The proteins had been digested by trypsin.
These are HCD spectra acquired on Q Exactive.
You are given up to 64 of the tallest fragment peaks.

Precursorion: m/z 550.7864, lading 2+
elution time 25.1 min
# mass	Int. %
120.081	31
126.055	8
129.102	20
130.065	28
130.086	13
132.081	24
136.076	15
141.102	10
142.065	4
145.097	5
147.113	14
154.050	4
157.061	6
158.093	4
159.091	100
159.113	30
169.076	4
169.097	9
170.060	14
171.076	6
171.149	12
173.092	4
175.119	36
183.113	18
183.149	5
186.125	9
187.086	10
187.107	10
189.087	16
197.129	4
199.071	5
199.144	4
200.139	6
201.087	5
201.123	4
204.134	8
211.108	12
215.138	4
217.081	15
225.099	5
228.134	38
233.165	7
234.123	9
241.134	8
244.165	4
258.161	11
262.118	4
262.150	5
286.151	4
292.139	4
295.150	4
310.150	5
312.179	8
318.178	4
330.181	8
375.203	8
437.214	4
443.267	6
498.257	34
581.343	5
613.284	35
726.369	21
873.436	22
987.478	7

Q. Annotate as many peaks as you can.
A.
y1 +R: 175.119
y2 +H: 312.179
y3 +W: 498.257
y4 +D: 613.284
y5 +I: 726.369
y6 +F: 873.436
y7 +N: 987.478
b2 +LN: 228.134
b3 +F: 375.203
y1-NH3: 158.093
y2-NH3: 295.150
b2-NH3: 211.108
a2: 200.139
int(NF-CO): 234.123
int(NF): 262.118
F immonium: 120.081
W immonium: 159.091

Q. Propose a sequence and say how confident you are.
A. {"LNFIDWHR": "almost certain"}

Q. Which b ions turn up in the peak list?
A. b2 and b3.